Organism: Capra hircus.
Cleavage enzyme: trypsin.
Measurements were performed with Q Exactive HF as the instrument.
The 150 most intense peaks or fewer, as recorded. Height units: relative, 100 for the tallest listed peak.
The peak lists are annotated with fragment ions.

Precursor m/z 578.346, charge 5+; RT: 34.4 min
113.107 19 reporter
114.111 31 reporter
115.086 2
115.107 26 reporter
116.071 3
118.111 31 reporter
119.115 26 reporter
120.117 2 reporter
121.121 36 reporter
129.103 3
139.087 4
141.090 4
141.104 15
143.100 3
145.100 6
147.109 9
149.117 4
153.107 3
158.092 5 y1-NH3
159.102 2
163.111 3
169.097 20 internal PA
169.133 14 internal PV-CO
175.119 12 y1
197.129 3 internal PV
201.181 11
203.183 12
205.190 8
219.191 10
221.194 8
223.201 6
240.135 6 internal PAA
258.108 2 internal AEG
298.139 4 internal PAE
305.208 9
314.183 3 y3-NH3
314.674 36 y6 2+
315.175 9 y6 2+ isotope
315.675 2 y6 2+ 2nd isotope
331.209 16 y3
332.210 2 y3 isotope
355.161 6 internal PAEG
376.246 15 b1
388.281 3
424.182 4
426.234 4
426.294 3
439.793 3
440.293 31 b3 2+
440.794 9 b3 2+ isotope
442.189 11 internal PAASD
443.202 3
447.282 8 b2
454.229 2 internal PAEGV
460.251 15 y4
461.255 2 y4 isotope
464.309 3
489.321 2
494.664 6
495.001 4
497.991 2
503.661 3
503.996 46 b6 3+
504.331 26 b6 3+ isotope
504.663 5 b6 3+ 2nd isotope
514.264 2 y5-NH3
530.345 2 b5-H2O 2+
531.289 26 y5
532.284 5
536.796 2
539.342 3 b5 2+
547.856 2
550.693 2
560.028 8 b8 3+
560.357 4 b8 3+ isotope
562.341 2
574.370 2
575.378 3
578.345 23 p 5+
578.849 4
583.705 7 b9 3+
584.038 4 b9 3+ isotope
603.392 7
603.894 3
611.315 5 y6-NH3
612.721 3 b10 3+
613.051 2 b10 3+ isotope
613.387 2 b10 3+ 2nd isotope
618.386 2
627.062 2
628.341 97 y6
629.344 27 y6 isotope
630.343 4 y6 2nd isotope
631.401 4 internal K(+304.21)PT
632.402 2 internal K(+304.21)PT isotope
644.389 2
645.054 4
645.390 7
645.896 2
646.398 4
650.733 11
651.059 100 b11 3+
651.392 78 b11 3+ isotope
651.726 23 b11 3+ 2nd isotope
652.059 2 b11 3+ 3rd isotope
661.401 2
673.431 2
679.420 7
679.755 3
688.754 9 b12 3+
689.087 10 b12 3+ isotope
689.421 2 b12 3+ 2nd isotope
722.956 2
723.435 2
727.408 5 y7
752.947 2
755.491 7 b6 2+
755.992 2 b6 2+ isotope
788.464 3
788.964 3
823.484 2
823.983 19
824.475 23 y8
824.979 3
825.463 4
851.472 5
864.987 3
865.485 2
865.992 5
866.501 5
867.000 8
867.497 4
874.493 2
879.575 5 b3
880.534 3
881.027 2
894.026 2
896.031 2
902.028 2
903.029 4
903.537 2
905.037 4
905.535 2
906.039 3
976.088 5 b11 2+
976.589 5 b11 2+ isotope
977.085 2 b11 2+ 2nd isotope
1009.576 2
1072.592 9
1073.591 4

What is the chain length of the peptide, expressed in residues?
It contains 20 residues.

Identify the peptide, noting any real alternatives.
(+304.21)-AAK(+304.21)PTK(+304.21)PAASDLPVPAEGVR
Conf.: confident

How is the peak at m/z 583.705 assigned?
mz=583.705; ion=b9 3+; description=the first 9 residues (AAKPTKPAA), charge 3+

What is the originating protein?
Caldesmon 1 (A0A8C2NU39), residues 686 to 705; it is shared, with other genes numbering 8.